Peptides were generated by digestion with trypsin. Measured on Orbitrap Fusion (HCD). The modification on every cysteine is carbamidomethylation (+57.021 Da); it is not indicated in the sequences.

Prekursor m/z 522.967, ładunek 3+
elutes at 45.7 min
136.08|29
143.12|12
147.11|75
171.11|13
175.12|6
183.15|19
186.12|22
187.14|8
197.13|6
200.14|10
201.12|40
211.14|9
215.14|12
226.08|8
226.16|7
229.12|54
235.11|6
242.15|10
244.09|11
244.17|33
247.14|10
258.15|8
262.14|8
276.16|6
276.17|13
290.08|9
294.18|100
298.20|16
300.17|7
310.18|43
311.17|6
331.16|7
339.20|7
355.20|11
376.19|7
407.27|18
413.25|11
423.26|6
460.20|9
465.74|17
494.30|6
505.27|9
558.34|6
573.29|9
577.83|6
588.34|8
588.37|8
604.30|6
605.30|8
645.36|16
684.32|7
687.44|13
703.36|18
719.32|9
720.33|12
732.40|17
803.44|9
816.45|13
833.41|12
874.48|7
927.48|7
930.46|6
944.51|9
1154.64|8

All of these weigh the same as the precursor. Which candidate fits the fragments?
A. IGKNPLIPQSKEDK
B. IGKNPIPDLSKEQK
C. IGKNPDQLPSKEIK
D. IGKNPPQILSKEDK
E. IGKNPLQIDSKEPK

E, IGKNPLQIDSKEPK.

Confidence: very high, 99%
Fragment assignments: {"y1": 147.11, "y2": 244.17, "y6": 703.36, "y7": 816.45, "b2": 171.11, "a2": 143.12, "y3-H2O": 355.20, "b4": 413.25, "b5-NH3^2": 247.14, "y4-H2O^2": 242.15, "internal DSKE": 460.20, "y8": 944.51, "y10": 1154.64, "y5": 588.34, "internal PLQ": 339.20, "y2-H2O": 226.16, "internal DSK": 331.16, "internal GKN": 300.17, "y8-NH3": 927.48, "y10^2": 577.83}
Further peaks fit a co-eluting peptide: GLAASSGVAVGR, 2+, precursor 522.79. Ions: y1 175.12, y6 558.34, y8 732.40, y9 803.44, y10 874.48